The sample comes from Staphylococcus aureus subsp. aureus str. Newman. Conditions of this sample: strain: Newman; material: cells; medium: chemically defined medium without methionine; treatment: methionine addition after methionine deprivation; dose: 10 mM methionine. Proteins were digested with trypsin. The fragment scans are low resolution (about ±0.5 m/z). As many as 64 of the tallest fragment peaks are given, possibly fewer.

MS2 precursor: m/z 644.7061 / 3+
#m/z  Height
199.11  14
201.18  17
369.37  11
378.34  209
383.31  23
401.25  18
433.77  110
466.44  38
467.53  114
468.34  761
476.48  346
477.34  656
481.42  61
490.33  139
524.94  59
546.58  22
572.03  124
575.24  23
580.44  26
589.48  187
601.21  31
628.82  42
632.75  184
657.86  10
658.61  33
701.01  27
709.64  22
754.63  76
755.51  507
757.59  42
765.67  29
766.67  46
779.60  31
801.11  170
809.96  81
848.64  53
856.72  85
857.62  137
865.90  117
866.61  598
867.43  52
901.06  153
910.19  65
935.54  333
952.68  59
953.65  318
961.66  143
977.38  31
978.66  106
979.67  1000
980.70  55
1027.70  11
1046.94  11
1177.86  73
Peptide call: ISLSIK[+8.0142]DTLPTPFENIK[+8.0142]
Confidence: 99%
Modifications: a heavy SILAC label on K6 and a heavy SILAC label on K17
Chemical formula: C76[13C]12H146N16[15N]4O27
Mass error: +0.7 ppm
Explained intensity: 66%
Protein's organism: Staphylococcus aureus
Neutral mass: 1931.096 Da
Residues whose order the peaks leave open: I5-D7, F13-K17
Fragment assignments:
b9: 979.67
y8^2: 477.34
b8 or y15^2: 866.61
y6: 755.51
y8: 953.65
y6^2: 378.34
b11^2: 589.48
y14-18^2: 801.11
y16-18^2: 901.06
b9-18: 961.66
b9^2: 490.33
y15-18^2: 857.62
b8^2: 433.77
y7: 856.72
y14^2: 809.96
b11: 1177.86
y16^2: 910.19
b9-18^2: 481.42
y9-18^2: 524.94
b9+i: 980.70
b8-18: 848.64
y13^2: 766.67
y13-18^2: 757.59
y5: 658.61
b7: 765.67
y12-18^2: 701.01
b11-18^2: 580.44
b4: 401.25
b2: 201.18